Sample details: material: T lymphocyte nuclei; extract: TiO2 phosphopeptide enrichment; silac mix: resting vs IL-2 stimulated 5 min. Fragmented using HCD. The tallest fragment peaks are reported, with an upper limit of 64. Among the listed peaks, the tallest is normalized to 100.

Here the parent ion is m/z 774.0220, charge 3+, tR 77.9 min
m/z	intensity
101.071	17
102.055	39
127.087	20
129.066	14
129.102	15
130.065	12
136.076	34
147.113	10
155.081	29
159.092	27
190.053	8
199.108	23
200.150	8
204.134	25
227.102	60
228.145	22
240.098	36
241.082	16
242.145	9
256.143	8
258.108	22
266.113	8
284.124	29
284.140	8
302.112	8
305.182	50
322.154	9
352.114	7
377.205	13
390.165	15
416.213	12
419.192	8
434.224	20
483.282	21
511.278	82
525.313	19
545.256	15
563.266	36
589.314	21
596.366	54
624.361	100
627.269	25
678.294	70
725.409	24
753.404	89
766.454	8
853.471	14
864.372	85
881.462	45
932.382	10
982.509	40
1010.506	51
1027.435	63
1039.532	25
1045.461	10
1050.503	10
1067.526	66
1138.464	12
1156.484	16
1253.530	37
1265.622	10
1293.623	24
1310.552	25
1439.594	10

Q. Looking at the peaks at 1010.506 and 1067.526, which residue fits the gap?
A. They sit 57.020 apart, and that matches glycine (G) (residue mass 57.021).

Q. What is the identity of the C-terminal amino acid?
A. Lysine, written K.

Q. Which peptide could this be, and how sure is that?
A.
#1 RAPWIEQEGPEYWDEETGK (prob. 0.99)

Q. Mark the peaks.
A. y1 = 147.113, y2 = 204.134, y3 = 305.182, y4 = 434.224, y5 = 563.266, y6 = 678.294, y7 = 864.372, y8 = 1027.435, y9 = 1156.484, y10 = 1253.530, y10++ = 627.269, y11 = 1310.552, y12 = 1439.594, b2 = 228.145, b4 = 511.278, b4++ = 256.143, b5 = 624.361, b6 = 753.404, b6++ = 377.205, b7 = 881.462, b8 = 1010.506, b9 = 1067.526, b11 = 1293.623, y1-H2O = 129.102, y4-H2O = 416.213, y5-H2O = 545.256, y9-H2O = 1138.464, b9-NH3 = 1050.503, a2 = 200.150, a4 = 483.282, a5 = 596.366, a6 = 725.409, a7 = 853.471, a8 = 982.509, a9 = 1039.532, a11 = 1265.622, int GP-CO = 127.087, int GP = 155.081, int PE-CO = 199.108, int PE = 227.102, int EQ-H2O = 240.098, int EQ = 258.108, int EGP-H2O = 266.113, int EGP = 284.124, int PW = 284.140, int WD = 302.112, int PEY = 390.165, imm Q = 101.071, imm E = 102.055, imm Y = 136.076, imm W = 159.092

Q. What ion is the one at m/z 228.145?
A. The signal at m/z 228.145 corresponds to b2, namely the first 2 residues (RA), charge 1+.

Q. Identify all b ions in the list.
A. b2, b4, b5, b6, b7, b8, b9 and b11.